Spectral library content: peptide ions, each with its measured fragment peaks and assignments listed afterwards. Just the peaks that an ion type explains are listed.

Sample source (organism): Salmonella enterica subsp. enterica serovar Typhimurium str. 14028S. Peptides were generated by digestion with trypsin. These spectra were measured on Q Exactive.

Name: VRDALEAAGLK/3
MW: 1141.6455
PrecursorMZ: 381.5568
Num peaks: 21
84.045 8 imm E-H2O
84.082 12 imm K-NH3
86.097 82 imm L/I
102.055 30 imm E
129.103 26 y1-H2O
130.086 10 y1-NH3
147.113 22 y1
200.103 9 int(AAG)
230.150 7 y5++
278.164 9 b5++
317.219 31 y3
371.205 33 b3
388.254 45 y4
414.246 17 a4
442.242 100 b4
459.294 44 y5
527.328 54 a5
555.325 71 b5
570.325 24 y6-H2O
588.337 44 y6
684.366 47 b6
Reliability: secure